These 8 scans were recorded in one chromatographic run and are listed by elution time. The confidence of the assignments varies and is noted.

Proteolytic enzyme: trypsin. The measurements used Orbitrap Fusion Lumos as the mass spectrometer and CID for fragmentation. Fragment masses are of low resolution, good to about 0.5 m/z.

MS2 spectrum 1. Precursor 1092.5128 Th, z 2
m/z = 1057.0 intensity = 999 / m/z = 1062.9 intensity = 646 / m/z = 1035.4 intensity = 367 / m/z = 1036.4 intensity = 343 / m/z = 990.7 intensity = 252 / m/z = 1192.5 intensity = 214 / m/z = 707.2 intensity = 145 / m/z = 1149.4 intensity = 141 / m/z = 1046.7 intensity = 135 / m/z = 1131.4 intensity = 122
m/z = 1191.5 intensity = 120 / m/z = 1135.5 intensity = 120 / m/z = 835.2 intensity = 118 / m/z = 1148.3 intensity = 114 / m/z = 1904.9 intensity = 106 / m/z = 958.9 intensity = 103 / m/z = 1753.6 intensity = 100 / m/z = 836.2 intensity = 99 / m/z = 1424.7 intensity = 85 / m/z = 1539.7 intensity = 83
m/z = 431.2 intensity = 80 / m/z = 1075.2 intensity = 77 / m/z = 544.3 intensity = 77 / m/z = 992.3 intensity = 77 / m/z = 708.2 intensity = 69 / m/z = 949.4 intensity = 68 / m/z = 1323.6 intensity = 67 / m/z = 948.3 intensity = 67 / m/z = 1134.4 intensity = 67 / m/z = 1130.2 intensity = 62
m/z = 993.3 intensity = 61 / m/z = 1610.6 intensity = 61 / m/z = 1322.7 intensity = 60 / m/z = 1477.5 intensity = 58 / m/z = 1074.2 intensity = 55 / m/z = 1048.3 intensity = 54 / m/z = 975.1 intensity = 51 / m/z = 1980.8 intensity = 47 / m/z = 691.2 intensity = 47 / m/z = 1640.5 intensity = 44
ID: GQQEMADTMGVSLQ(deam)YIQQR
Confidence: good
Fragment annotation:
m/z = 1057.0 intensity = 999 assignment = ? / m/z = 1062.9 intensity = 646 assignment = ? / m/z = 1035.4 intensity = 367 assignment = ? / m/z = 1036.4 intensity = 343 assignment = ? / m/z = 990.7 intensity = 252 assignment = y_17-H2O++ / m/z = 1192.5 intensity = 214 assignment = y_10 / m/z = 707.2 intensity = 145 assignment = y_5 / m/z = 1149.4 intensity = 141 assignment = ? / m/z = 1046.7 intensity = 135 assignment = ? / m/z = 1131.4 intensity = 122 assignment = b_11-NH3
m/z = 1191.5 intensity = 120 assignment = ? / m/z = 1135.5 intensity = 120 assignment = y_9 / m/z = 835.2 intensity = 118 assignment = ? / m/z = 1148.3 intensity = 114 assignment = b_11 / m/z = 1904.9 intensity = 106 assignment = ? / m/z = 958.9 intensity = 103 assignment = ? / m/z = 1753.6 intensity = 100 assignment = b_16 / m/z = 836.2 intensity = 99 assignment = ? / m/z = 1424.7 intensity = 85 assignment = y_12 / m/z = 1539.7 intensity = 83 assignment = y_13
m/z = 431.2 intensity = 80 assignment = y_3 / m/z = 1075.2 intensity = 77 assignment = ? / m/z = 544.3 intensity = 77 assignment = y_4 / m/z = 992.3 intensity = 77 assignment = b_9 / m/z = 708.2 intensity = 69 assignment = y_5 isotope / m/z = 949.4 intensity = 68 assignment = y_7 / m/z = 1323.6 intensity = 67 assignment = y_11 / m/z = 948.3 intensity = 67 assignment = ? / m/z = 1134.4 intensity = 67 assignment = ? / m/z = 1130.2 intensity = 62 assignment = b_11-H2O
m/z = 993.3 intensity = 61 assignment = b_9 isotope / m/z = 1610.6 intensity = 61 assignment = y_14 / m/z = 1322.7 intensity = 60 assignment = ? / m/z = 1477.5 intensity = 58 assignment = b_14 / m/z = 1074.2 intensity = 55 assignment = ? / m/z = 1048.3 intensity = 54 assignment = ? / m/z = 975.1 intensity = 51 assignment = b_9-NH3 / m/z = 1980.8 intensity = 47 assignment = y_17-H2O / m/z = 691.2 intensity = 47 assignment = ? / m/z = 1640.5 intensity = 44 assignment = b_15

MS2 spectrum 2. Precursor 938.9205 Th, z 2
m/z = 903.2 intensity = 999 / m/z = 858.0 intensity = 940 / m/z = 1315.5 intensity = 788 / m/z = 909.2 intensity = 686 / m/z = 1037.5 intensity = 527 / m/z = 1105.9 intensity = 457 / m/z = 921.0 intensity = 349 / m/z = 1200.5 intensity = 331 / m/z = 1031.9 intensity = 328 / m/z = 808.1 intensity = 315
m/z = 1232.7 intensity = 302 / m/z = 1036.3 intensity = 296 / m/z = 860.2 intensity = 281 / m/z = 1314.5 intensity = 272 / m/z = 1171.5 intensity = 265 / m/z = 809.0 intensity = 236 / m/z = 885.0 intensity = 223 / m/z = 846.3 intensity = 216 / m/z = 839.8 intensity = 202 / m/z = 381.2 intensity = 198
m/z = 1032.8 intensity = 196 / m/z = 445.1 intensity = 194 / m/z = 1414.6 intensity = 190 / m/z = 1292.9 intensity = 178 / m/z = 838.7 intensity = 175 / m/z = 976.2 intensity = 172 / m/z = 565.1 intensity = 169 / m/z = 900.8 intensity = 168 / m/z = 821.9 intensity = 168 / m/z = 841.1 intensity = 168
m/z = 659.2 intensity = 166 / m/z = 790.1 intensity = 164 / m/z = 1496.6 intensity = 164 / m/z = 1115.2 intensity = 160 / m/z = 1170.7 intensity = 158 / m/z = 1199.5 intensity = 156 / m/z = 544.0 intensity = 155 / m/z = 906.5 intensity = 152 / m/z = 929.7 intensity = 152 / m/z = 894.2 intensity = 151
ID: EGEFVDYDINEALSM(ox)K picked at isotope +1
Confidence: good
Other contenders: EGEFVDYDIN(deam)EALSM(ox)K, speculative
The extra dalton could be deamidation or an isotope peak.
Fragment annotation (best match):
m/z = 903.2 intensity = 999 assignment = ? / m/z = 858.0 intensity = 940 assignment = ? / m/z = 1315.5 intensity = 788 assignment = ? / m/z = 909.2 intensity = 686 assignment = ? / m/z = 1037.5 intensity = 527 assignment = ? / m/z = 1105.9 intensity = 457 assignment = ? / m/z = 921.0 intensity = 349 assignment = y_8 / m/z = 1200.5 intensity = 331 assignment = ? / m/z = 1031.9 intensity = 328 assignment = ? / m/z = 808.1 intensity = 315 assignment = y_7
m/z = 1232.7 intensity = 302 assignment = ? / m/z = 1036.3 intensity = 296 assignment = y_9 / m/z = 860.2 intensity = 281 assignment = ? / m/z = 1314.5 intensity = 272 assignment = y_11 / m/z = 1171.5 intensity = 265 assignment = ? / m/z = 809.0 intensity = 236 assignment = ? / m/z = 885.0 intensity = 223 assignment = ? / m/z = 846.3 intensity = 216 assignment = ? / m/z = 839.8 intensity = 202 assignment = ? / m/z = 381.2 intensity = 198 assignment = y_3
m/z = 1032.8 intensity = 196 assignment = ? / m/z = 445.1 intensity = 194 assignment = b_4-H2O / m/z = 1414.6 intensity = 190 assignment = ? / m/z = 1292.9 intensity = 178 assignment = ? / m/z = 838.7 intensity = 175 assignment = ? / m/z = 976.2 intensity = 172 assignment = ? / m/z = 565.1 intensity = 169 assignment = y_5 / m/z = 900.8 intensity = 168 assignment = ? / m/z = 821.9 intensity = 168 assignment = ? / m/z = 841.1 intensity = 168 assignment = ?
m/z = 659.2 intensity = 166 assignment = b_6-H2O / m/z = 790.1 intensity = 164 assignment = y_7-H2O / m/z = 1496.6 intensity = 164 assignment = ? / m/z = 1115.2 intensity = 160 assignment = ? / m/z = 1170.7 intensity = 158 assignment = ? / m/z = 1199.5 intensity = 156 assignment = y_10 / m/z = 544.0 intensity = 155 assignment = b_5-H2O / m/z = 906.5 intensity = 152 assignment = ? / m/z = 929.7 intensity = 152 assignment = ? / m/z = 894.2 intensity = 151 assignment = ?

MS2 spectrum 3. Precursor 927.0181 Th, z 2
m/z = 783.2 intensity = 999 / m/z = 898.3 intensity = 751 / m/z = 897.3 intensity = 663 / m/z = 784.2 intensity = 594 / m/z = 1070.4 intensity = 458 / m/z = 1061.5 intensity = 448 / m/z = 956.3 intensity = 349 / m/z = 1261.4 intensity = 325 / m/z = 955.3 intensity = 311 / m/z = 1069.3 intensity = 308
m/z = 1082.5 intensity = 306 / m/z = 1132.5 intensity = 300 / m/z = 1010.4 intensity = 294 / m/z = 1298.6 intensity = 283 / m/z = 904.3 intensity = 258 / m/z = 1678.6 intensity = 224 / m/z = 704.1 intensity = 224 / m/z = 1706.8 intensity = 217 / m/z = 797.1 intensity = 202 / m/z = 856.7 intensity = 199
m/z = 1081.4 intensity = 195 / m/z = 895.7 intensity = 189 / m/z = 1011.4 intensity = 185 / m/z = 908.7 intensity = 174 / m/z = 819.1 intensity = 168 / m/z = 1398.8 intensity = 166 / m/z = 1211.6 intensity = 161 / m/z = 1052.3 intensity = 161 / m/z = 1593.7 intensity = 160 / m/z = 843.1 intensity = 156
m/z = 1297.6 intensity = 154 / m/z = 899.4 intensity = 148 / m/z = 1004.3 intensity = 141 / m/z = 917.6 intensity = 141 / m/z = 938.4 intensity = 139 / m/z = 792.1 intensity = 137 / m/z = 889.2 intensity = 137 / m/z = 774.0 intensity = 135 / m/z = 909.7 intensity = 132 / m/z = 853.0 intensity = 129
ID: AVGVEVSEALN(deam)PAQQVIK
Confidence: speculative
Other contenders: AVGVEVSEALNPAQQVIK picked at isotope +1, speculative
The extra dalton could be deamidation or an isotope peak.
Fragment annotation (best match):
m/z = 783.2 intensity = 999 assignment = y_7 / m/z = 898.3 intensity = 751 assignment = y_8 / m/z = 897.3 intensity = 663 assignment = ? / m/z = 784.2 intensity = 594 assignment = y_7 isotope / m/z = 1070.4 intensity = 458 assignment = b_11 / m/z = 1061.5 intensity = 448 assignment = ? / m/z = 956.3 intensity = 349 assignment = ? / m/z = 1261.4 intensity = 325 assignment = ? / m/z = 955.3 intensity = 311 assignment = b_10 / m/z = 1069.3 intensity = 308 assignment = ?
m/z = 1082.5 intensity = 306 assignment = y_10 / m/z = 1132.5 intensity = 300 assignment = ? / m/z = 1010.4 intensity = 294 assignment = ? / m/z = 1298.6 intensity = 283 assignment = y_12 / m/z = 904.3 intensity = 258 assignment = ? / m/z = 1678.6 intensity = 224 assignment = ? / m/z = 704.1 intensity = 224 assignment = ? / m/z = 1706.8 intensity = 217 assignment = b_17 / m/z = 797.1 intensity = 202 assignment = ? / m/z = 856.7 intensity = 199 assignment = ?
m/z = 1081.4 intensity = 195 assignment = ? / m/z = 895.7 intensity = 189 assignment = ? / m/z = 1011.4 intensity = 185 assignment = y_9 / m/z = 908.7 intensity = 174 assignment = ? / m/z = 819.1 intensity = 168 assignment = ? / m/z = 1398.8 intensity = 166 assignment = ? / m/z = 1211.6 intensity = 161 assignment = y_11 / m/z = 1052.3 intensity = 161 assignment = b_11-H2O / m/z = 1593.7 intensity = 160 assignment = b_16 / m/z = 843.1 intensity = 156 assignment = ?
m/z = 1297.6 intensity = 154 assignment = ? / m/z = 899.4 intensity = 148 assignment = y_8 isotope / m/z = 1004.3 intensity = 141 assignment = ? / m/z = 917.6 intensity = 141 assignment = ? / m/z = 938.4 intensity = 139 assignment = ? / m/z = 792.1 intensity = 137 assignment = ? / m/z = 889.2 intensity = 137 assignment = ? / m/z = 774.0 intensity = 135 assignment = ? / m/z = 909.7 intensity = 132 assignment = ? / m/z = 853.0 intensity = 129 assignment = ?

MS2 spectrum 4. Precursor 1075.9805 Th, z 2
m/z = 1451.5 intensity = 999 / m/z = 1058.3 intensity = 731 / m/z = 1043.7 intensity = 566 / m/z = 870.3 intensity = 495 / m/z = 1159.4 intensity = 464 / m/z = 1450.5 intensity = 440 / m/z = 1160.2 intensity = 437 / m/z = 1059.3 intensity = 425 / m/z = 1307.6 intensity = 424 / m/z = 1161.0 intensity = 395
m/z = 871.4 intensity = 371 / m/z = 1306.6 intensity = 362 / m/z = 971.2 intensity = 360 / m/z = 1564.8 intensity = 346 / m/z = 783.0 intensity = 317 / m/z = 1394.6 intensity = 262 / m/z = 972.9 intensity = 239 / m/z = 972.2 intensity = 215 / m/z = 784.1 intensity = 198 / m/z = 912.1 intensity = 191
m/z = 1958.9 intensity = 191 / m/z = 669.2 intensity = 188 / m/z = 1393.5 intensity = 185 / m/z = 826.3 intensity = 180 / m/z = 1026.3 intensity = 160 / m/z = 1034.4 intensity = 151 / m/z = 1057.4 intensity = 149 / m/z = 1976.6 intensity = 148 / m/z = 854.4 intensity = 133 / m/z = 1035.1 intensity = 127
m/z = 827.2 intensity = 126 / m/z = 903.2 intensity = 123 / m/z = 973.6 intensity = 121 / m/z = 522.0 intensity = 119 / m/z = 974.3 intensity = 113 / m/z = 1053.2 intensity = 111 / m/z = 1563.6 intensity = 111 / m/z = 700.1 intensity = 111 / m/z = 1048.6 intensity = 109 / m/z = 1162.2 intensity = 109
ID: VC(nem)DGSLGSFTSTSNFM(ox)SIR picked at isotope +1
Confidence: good
Fragment annotation:
m/z = 1451.5 intensity = 999 assignment = ? / m/z = 1058.3 intensity = 731 assignment = y_9 / m/z = 1043.7 intensity = 566 assignment = ? / m/z = 870.3 intensity = 495 assignment = y_7 / m/z = 1159.4 intensity = 464 assignment = y_10 / m/z = 1450.5 intensity = 440 assignment = y_13 / m/z = 1160.2 intensity = 437 assignment = ? / m/z = 1059.3 intensity = 425 assignment = y_9 isotope / m/z = 1307.6 intensity = 424 assignment = ? / m/z = 1161.0 intensity = 395 assignment = ?
m/z = 871.4 intensity = 371 assignment = ? / m/z = 1306.6 intensity = 362 assignment = y_11 / m/z = 971.2 intensity = 360 assignment = y_8 / m/z = 1564.8 intensity = 346 assignment = ? / m/z = 783.0 intensity = 317 assignment = ? / m/z = 1394.6 intensity = 262 assignment = ? / m/z = 972.9 intensity = 239 assignment = ? / m/z = 972.2 intensity = 215 assignment = y_8 isotope / m/z = 784.1 intensity = 198 assignment = ? / m/z = 912.1 intensity = 191 assignment = y_17++
m/z = 1958.9 intensity = 191 assignment = ? / m/z = 669.2 intensity = 188 assignment = y_5 / m/z = 1393.5 intensity = 185 assignment = y_12 / m/z = 826.3 intensity = 180 assignment = b_8-H2O or y_15++ / m/z = 1026.3 intensity = 160 assignment = y_18++ / m/z = 1034.4 intensity = 151 assignment = ? / m/z = 1057.4 intensity = 149 assignment = ? / m/z = 1976.6 intensity = 148 assignment = ? / m/z = 854.4 intensity = 133 assignment = y_16++ / m/z = 1035.1 intensity = 127 assignment = ?
m/z = 827.2 intensity = 126 assignment = ? / m/z = 903.2 intensity = 123 assignment = ? / m/z = 973.6 intensity = 121 assignment = ? / m/z = 522.0 intensity = 119 assignment = y_4 / m/z = 974.3 intensity = 113 assignment = b_9-NH3 / m/z = 1053.2 intensity = 111 assignment = ? / m/z = 1563.6 intensity = 111 assignment = y_14 / m/z = 700.1 intensity = 111 assignment = b_6 / m/z = 1048.6 intensity = 109 assignment = ? / m/z = 1162.2 intensity = 109 assignment = ?

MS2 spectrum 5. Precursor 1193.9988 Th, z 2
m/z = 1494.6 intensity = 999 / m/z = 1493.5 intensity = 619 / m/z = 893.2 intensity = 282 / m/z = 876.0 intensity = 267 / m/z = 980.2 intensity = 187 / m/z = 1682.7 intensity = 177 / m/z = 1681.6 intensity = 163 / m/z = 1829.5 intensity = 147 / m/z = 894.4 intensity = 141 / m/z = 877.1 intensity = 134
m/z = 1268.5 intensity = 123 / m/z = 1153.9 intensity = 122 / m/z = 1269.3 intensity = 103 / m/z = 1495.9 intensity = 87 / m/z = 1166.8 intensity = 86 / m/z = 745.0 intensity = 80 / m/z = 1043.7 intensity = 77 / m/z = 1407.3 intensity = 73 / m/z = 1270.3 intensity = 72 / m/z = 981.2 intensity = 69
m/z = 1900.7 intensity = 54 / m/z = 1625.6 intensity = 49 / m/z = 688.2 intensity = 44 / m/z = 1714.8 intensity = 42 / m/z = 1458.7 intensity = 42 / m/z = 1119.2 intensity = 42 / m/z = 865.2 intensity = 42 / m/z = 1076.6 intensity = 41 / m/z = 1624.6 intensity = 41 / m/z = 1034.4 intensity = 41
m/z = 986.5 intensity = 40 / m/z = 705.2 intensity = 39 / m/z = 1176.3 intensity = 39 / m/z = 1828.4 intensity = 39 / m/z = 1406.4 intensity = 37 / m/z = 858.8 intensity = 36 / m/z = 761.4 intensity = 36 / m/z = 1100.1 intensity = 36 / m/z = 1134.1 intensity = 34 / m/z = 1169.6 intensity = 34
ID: NWDAAFGMPGASSNPC(nem)SETYR picked at isotope +1
Confidence: good
Fragment annotation:
m/z = 1494.6 intensity = 999 assignment = ? / m/z = 1493.5 intensity = 619 assignment = y_13 / m/z = 893.2 intensity = 282 assignment = b_8 / m/z = 876.0 intensity = 267 assignment = ? / m/z = 980.2 intensity = 187 assignment = y_7 / m/z = 1682.7 intensity = 177 assignment = y_15 isotope / m/z = 1681.6 intensity = 163 assignment = y_15 / m/z = 1829.5 intensity = 147 assignment = ? / m/z = 894.4 intensity = 141 assignment = ? / m/z = 877.1 intensity = 134 assignment = ?
m/z = 1268.5 intensity = 123 assignment = y_10 / m/z = 1153.9 intensity = 122 assignment = ? / m/z = 1269.3 intensity = 103 assignment = y_10 isotope / m/z = 1495.9 intensity = 87 assignment = ? / m/z = 1166.8 intensity = 86 assignment = ? / m/z = 745.0 intensity = 80 assignment = ? / m/z = 1043.7 intensity = 77 assignment = ? / m/z = 1407.3 intensity = 73 assignment = ? / m/z = 1270.3 intensity = 72 assignment = ? / m/z = 981.2 intensity = 69 assignment = y_7 isotope
m/z = 1900.7 intensity = 54 assignment = ? / m/z = 1625.6 intensity = 49 assignment = y_14 isotope / m/z = 688.2 intensity = 44 assignment = b_6-NH3 / m/z = 1714.8 intensity = 42 assignment = ? / m/z = 1458.7 intensity = 42 assignment = ? / m/z = 1119.2 intensity = 42 assignment = ? / m/z = 865.2 intensity = 42 assignment = ? / m/z = 1076.6 intensity = 41 assignment = ? / m/z = 1624.6 intensity = 41 assignment = y_14 / m/z = 1034.4 intensity = 41 assignment = y_19-H2O++
m/z = 986.5 intensity = 40 assignment = ? / m/z = 705.2 intensity = 39 assignment = b_6 / m/z = 1176.3 intensity = 39 assignment = ? / m/z = 1828.4 intensity = 39 assignment = ? / m/z = 1406.4 intensity = 37 assignment = b_14 / m/z = 858.8 intensity = 36 assignment = ? / m/z = 761.4 intensity = 36 assignment = ? / m/z = 1100.1 intensity = 36 assignment = ? / m/z = 1134.1 intensity = 34 assignment = ? / m/z = 1169.6 intensity = 34 assignment = ?

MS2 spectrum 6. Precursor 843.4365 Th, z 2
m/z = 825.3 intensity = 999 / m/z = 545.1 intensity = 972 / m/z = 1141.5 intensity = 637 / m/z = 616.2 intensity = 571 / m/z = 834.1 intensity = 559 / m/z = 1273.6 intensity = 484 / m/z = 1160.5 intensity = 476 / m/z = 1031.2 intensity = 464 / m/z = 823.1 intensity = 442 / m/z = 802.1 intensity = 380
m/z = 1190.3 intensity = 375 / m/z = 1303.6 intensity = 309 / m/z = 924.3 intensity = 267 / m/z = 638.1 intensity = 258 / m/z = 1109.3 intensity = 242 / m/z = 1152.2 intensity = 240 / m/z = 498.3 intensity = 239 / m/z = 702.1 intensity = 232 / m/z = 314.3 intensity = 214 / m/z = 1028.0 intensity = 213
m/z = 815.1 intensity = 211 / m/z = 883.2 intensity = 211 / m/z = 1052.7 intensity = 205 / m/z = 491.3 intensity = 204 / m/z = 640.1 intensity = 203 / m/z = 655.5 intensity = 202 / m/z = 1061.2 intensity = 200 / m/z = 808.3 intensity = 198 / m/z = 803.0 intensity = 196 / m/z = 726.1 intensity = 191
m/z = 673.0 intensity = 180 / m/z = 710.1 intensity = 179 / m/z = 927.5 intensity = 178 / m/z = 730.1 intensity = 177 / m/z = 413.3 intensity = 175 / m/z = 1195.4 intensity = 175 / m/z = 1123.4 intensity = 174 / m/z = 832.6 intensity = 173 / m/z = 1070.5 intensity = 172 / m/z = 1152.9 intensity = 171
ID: IVGLIEN(deam)GSWAPMAAR
Confidence: good
Fragment annotation:
m/z = 825.3 intensity = 999 assignment = ? / m/z = 545.1 intensity = 972 assignment = y_5 / m/z = 1141.5 intensity = 637 assignment = b_11 / m/z = 616.2 intensity = 571 assignment = y_6 / m/z = 834.1 intensity = 559 assignment = prec-H2O++ / m/z = 1273.6 intensity = 484 assignment = ? / m/z = 1160.5 intensity = 476 assignment = ? / m/z = 1031.2 intensity = 464 assignment = ? / m/z = 823.1 intensity = 442 assignment = ? / m/z = 802.1 intensity = 380 assignment = y_7
m/z = 1190.3 intensity = 375 assignment = y_11 / m/z = 1303.6 intensity = 309 assignment = y_12 / m/z = 924.3 intensity = 267 assignment = ? / m/z = 638.1 intensity = 258 assignment = ? / m/z = 1109.3 intensity = 242 assignment = ? / m/z = 1152.2 intensity = 240 assignment = ? / m/z = 498.3 intensity = 239 assignment = ? / m/z = 702.1 intensity = 232 assignment = ? / m/z = 314.3 intensity = 214 assignment = ? / m/z = 1028.0 intensity = 213 assignment = ?
m/z = 815.1 intensity = 211 assignment = ? / m/z = 883.2 intensity = 211 assignment = ? / m/z = 1052.7 intensity = 205 assignment = ? / m/z = 491.3 intensity = 204 assignment = ? / m/z = 640.1 intensity = 203 assignment = ? / m/z = 655.5 intensity = 202 assignment = ? / m/z = 1061.2 intensity = 200 assignment = y_10 / m/z = 808.3 intensity = 198 assignment = ? / m/z = 803.0 intensity = 196 assignment = y_7 isotope / m/z = 726.1 intensity = 191 assignment = ?
m/z = 673.0 intensity = 180 assignment = ? / m/z = 710.1 intensity = 179 assignment = ? / m/z = 927.5 intensity = 178 assignment = ? / m/z = 730.1 intensity = 177 assignment = ? / m/z = 413.3 intensity = 175 assignment = ? / m/z = 1195.4 intensity = 175 assignment = ? / m/z = 1123.4 intensity = 174 assignment = b_11-H2O / m/z = 832.6 intensity = 173 assignment = ? / m/z = 1070.5 intensity = 172 assignment = b_10 / m/z = 1152.9 intensity = 171 assignment = ?

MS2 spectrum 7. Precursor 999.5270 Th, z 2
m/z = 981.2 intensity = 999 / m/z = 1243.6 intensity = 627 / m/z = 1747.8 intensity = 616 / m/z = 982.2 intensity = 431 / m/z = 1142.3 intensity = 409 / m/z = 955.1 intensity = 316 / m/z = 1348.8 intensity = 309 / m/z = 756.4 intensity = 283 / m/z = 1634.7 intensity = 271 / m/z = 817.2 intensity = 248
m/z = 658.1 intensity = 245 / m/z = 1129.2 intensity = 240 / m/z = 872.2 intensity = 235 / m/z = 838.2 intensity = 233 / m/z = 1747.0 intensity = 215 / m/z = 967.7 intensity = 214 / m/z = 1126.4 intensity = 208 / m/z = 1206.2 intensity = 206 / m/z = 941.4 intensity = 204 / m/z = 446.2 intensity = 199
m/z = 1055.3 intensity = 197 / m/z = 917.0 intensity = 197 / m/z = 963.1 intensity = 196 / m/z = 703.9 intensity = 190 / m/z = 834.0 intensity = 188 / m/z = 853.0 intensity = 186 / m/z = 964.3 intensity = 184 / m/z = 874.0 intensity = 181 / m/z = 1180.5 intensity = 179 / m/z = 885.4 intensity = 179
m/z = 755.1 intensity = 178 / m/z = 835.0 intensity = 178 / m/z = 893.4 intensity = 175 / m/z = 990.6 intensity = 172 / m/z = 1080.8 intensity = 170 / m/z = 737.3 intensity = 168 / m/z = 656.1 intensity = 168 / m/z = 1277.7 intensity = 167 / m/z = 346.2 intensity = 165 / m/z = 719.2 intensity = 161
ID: HLIGNDAFQEVDIVGITR picked at isotope +1
Confidence: fair
Fragment annotation:
m/z = 981.2 intensity = 999 assignment = ? / m/z = 1243.6 intensity = 627 assignment = ? / m/z = 1747.8 intensity = 616 assignment = ? / m/z = 982.2 intensity = 431 assignment = ? / m/z = 1142.3 intensity = 409 assignment = ? / m/z = 955.1 intensity = 316 assignment = ? / m/z = 1348.8 intensity = 309 assignment = ? / m/z = 756.4 intensity = 283 assignment = ? / m/z = 1634.7 intensity = 271 assignment = ? / m/z = 817.2 intensity = 248 assignment = y_15++
m/z = 658.1 intensity = 245 assignment = y_6 / m/z = 1129.2 intensity = 240 assignment = y_10 / m/z = 872.2 intensity = 235 assignment = y_8 / m/z = 838.2 intensity = 233 assignment = ? / m/z = 1747.0 intensity = 215 assignment = ? / m/z = 967.7 intensity = 214 assignment = ? / m/z = 1126.4 intensity = 208 assignment = ? / m/z = 1206.2 intensity = 206 assignment = ? / m/z = 941.4 intensity = 204 assignment = ? / m/z = 446.2 intensity = 199 assignment = y_4
m/z = 1055.3 intensity = 197 assignment = ? / m/z = 917.0 intensity = 197 assignment = ? / m/z = 963.1 intensity = 196 assignment = ? / m/z = 703.9 intensity = 190 assignment = ? / m/z = 834.0 intensity = 188 assignment = ? / m/z = 853.0 intensity = 186 assignment = ? / m/z = 964.3 intensity = 184 assignment = ? / m/z = 874.0 intensity = 181 assignment = y_16++ / m/z = 1180.5 intensity = 179 assignment = ? / m/z = 885.4 intensity = 179 assignment = ?
m/z = 755.1 intensity = 178 assignment = y_7-H2O / m/z = 835.0 intensity = 178 assignment = ? / m/z = 893.4 intensity = 175 assignment = ? / m/z = 990.6 intensity = 172 assignment = ? / m/z = 1080.8 intensity = 170 assignment = ? / m/z = 737.3 intensity = 168 assignment = ? / m/z = 656.1 intensity = 168 assignment = ? / m/z = 1277.7 intensity = 167 assignment = ? / m/z = 346.2 intensity = 165 assignment = ? / m/z = 719.2 intensity = 161 assignment = ?

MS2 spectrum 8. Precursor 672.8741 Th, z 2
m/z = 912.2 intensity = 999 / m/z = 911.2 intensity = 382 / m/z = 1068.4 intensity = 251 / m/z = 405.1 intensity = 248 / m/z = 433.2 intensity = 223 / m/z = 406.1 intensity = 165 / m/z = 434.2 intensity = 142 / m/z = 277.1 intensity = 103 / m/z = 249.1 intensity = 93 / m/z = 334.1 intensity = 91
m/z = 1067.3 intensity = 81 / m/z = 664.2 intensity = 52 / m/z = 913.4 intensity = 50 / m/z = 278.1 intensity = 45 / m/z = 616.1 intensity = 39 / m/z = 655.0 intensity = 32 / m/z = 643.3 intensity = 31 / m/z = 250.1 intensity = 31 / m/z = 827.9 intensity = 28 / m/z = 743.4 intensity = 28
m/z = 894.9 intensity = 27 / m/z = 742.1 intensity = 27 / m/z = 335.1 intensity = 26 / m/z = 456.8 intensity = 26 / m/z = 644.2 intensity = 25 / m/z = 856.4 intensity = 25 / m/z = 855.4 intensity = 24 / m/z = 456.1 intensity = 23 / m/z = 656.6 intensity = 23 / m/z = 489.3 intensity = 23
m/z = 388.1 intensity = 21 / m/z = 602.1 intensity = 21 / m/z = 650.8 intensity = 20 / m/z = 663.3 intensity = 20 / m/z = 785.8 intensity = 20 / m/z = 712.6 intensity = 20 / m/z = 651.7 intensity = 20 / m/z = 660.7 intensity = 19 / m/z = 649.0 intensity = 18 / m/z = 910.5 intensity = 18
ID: YLGVPLVLC(nem)NK picked at isotope +1
Confidence: firm
Fragment annotation:
m/z = 912.2 intensity = 999 assignment = ? / m/z = 911.2 intensity = 382 assignment = y_7 / m/z = 1068.4 intensity = 251 assignment = ? / m/z = 405.1 intensity = 248 assignment = a_4 / m/z = 433.2 intensity = 223 assignment = b_4 / m/z = 406.1 intensity = 165 assignment = ? / m/z = 434.2 intensity = 142 assignment = ? / m/z = 277.1 intensity = 103 assignment = b_2 / m/z = 249.1 intensity = 93 assignment = a_2 / m/z = 334.1 intensity = 91 assignment = b_3
m/z = 1067.3 intensity = 81 assignment = ? / m/z = 664.2 intensity = 52 assignment = ? / m/z = 913.4 intensity = 50 assignment = ? / m/z = 278.1 intensity = 45 assignment = ? / m/z = 616.1 intensity = 39 assignment = ? / m/z = 655.0 intensity = 32 assignment = ? / m/z = 643.3 intensity = 31 assignment = b_6 / m/z = 250.1 intensity = 31 assignment = ? / m/z = 827.9 intensity = 28 assignment = ? / m/z = 743.4 intensity = 28 assignment = ?
m/z = 894.9 intensity = 27 assignment = ? / m/z = 742.1 intensity = 27 assignment = ? / m/z = 335.1 intensity = 26 assignment = ? / m/z = 456.8 intensity = 26 assignment = ? / m/z = 644.2 intensity = 25 assignment = ? / m/z = 856.4 intensity = 25 assignment = ? / m/z = 855.4 intensity = 24 assignment = b_8 / m/z = 456.1 intensity = 23 assignment = y_7++ / m/z = 656.6 intensity = 23 assignment = ? / m/z = 489.3 intensity = 23 assignment = y_3
m/z = 388.1 intensity = 21 assignment = ? / m/z = 602.1 intensity = 21 assignment = y_4 / m/z = 650.8 intensity = 20 assignment = ? / m/z = 663.3 intensity = 20 assignment = prec-H2O++ / m/z = 785.8 intensity = 20 assignment = ? / m/z = 712.6 intensity = 20 assignment = ? / m/z = 651.7 intensity = 20 assignment = ? / m/z = 660.7 intensity = 19 assignment = ? / m/z = 649.0 intensity = 18 assignment = ? / m/z = 910.5 intensity = 18 assignment = ?